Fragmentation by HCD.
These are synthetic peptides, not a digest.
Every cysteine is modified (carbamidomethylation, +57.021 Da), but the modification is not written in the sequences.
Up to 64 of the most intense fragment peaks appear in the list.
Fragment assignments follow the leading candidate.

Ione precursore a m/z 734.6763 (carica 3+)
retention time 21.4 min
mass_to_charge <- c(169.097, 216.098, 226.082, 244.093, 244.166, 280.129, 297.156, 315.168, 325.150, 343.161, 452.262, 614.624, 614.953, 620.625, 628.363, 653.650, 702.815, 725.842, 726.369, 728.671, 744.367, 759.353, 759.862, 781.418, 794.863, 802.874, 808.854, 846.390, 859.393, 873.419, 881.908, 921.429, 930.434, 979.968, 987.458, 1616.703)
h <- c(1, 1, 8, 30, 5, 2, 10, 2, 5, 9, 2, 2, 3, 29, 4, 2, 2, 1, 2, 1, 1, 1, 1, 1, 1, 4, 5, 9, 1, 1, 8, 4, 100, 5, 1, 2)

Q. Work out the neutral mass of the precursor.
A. That works out to 2201.007 Da: (m/z − 1.00728) × 3.

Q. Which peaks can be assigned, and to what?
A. y2 +PK = 244.166, y4 +AH = 452.262, y6 +YE = 744.367, y7 +D = 859.393, y8 +Q = 987.458, y11²⁺ +CEK = 702.815, y12²⁺ +L = 759.353, y13²⁺ +S = 802.874, y14²⁺ +S = 846.390, y15²⁺ +A = 881.908, y16²⁺ +P = 930.434, y16³⁺ = 620.625, y17²⁺ +V = 979.968, y17³⁺ = 653.650, b2 +EN = 244.093, b3 +V = 343.161, y16-H2O²⁺ = 921.429, b2-H2O = 226.082, b3-H2O = 325.150, a2 = 216.098, a3 = 315.168, precursor-H2O³⁺ = 728.671, int(PA) = 169.097

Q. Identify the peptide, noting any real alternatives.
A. ENVPASSLCEKQDYEAHPK (99%)